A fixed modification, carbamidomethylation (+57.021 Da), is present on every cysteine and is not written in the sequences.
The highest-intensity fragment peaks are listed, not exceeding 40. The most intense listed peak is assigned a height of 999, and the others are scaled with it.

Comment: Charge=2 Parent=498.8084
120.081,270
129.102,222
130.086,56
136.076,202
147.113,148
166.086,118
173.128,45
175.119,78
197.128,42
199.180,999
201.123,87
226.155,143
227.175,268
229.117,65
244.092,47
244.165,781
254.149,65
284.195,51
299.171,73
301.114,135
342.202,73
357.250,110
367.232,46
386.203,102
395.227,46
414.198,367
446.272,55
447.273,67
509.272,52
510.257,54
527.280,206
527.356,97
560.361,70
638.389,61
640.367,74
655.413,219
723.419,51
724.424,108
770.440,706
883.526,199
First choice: LLDQGLIPK
Probability correct: 99%
PTMs: none
Elemental formula: C46H81N11O13
Calculated mass: 995.6015 Da
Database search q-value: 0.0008
Order not shown by the fragments: none
Identified fragments: a2 = 199.180 | y2 = 244.165 | y7 = 770.440 | int LDQG = 414.198 | b2 = 227.175 | y1-18 = 129.102 | y6 = 655.413 | b5 = 527.280 | y8 = 883.526 | y1 = 147.113 | y2-18 = 226.155 | int DQG = 301.114 | y3 = 357.250 | y5 = 527.356 | int LD-28 = 201.123 | b6 = 640.367 | int QGL = 299.171 | b3 = 342.202 | int LD = 229.117 | y6-17 = 638.389 | y1-17 = 130.086 | b5-17 = 510.257 | b5-18 = 509.272 | int GLI = 284.195 | int DQ = 244.092

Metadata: Proteins were digested with trypsin. Fragmentation used: HCD.